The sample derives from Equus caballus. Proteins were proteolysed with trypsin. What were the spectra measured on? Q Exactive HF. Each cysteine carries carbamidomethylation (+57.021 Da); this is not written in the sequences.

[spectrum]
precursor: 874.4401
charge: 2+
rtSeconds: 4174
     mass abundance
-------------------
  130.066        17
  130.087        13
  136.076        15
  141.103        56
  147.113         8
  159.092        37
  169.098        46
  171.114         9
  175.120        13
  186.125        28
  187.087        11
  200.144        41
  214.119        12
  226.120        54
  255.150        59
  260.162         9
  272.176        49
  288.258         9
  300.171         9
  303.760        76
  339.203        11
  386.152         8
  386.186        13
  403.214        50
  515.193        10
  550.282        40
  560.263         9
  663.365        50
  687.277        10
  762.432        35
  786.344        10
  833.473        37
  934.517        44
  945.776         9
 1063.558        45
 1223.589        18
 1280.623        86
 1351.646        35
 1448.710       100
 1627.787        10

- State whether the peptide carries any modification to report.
  None to report.

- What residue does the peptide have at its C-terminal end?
  The residue is arginine (R).

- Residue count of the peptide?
  Peptide length = 15 residues.

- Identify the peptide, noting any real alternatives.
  {"WLPAGCETAVLFPMR": 0.99}

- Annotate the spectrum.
  141.103  int. PA-CO
159.092  immonium W
169.098  int. PA
171.114  int. AV
175.120  y1
226.120  int. PAG
272.176  a2
300.171  b2
339.203  int. LPAG
386.152  int. PAGC
386.186  y3-NH3
403.214  y3
515.193  int. PAGCE
550.282  y4
663.365  y5
762.432  y6
833.473  y7
934.517  y8
1063.558  y9
1223.589  y10
1280.623  y11
1351.646  y12
1448.710  y13

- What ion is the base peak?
  m/z 1448.710, ion y13, the last 13 residues (PAGCETAVLFPMR), charge 1+.

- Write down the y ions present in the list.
  y1, y3, y4, y5, y6, y7, y8, y9, y10, y11, y12 and y13.

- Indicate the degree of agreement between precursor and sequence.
  Referenced to the computed m/z of 874.4366, the error is +4.0 ppm.

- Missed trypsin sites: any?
  No missed sites.